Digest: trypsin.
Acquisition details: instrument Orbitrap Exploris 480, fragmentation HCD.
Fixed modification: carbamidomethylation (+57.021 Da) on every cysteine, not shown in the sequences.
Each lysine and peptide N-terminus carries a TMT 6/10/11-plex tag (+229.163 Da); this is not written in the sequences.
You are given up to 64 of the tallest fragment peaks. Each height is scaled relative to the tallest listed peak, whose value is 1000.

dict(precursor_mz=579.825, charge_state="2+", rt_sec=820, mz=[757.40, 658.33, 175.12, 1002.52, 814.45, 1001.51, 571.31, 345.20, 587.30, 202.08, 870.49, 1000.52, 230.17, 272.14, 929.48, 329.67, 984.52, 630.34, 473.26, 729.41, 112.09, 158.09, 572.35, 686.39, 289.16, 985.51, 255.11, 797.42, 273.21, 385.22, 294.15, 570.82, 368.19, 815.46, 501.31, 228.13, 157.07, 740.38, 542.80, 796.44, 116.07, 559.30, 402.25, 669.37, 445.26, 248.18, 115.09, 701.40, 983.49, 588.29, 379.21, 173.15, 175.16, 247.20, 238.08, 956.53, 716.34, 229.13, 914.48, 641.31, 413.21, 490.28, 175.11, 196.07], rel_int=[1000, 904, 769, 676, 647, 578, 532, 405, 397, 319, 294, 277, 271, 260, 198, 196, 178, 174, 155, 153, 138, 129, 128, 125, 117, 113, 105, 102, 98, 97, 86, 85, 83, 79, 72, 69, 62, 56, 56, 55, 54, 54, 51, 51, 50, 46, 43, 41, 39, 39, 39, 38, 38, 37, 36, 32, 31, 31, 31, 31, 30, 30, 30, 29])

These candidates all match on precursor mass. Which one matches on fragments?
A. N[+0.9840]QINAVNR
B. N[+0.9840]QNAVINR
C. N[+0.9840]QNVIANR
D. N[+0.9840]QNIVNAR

Selected: B, N[+0.9840]QNAVINR. Looking at matched b and y ions, we get 8 for A, 13 for B, 10 for C and 8 for D.

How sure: firm
Fragment matches:
757.40: b5
658.33: b4
175.12: y1
814.45: y7
571.31: parent-17^2
345.20: b1
587.30: b3
870.49: b6
230.17: whole tag
272.14: y2-17
630.34: a4
473.26: b2
729.41: a5
112.09: imm. R-17
158.09: y1-17
572.35: y5
686.39: y6
289.16: y2
797.42: y7-17
385.22: y3-17
570.82: parent-18^2
501.31: y4
228.13: IN internal
740.38: b5-17
559.30: a3
402.25: y3
669.37: y6-17
445.26: a2
641.31: b4-17
413.21: QNAV internal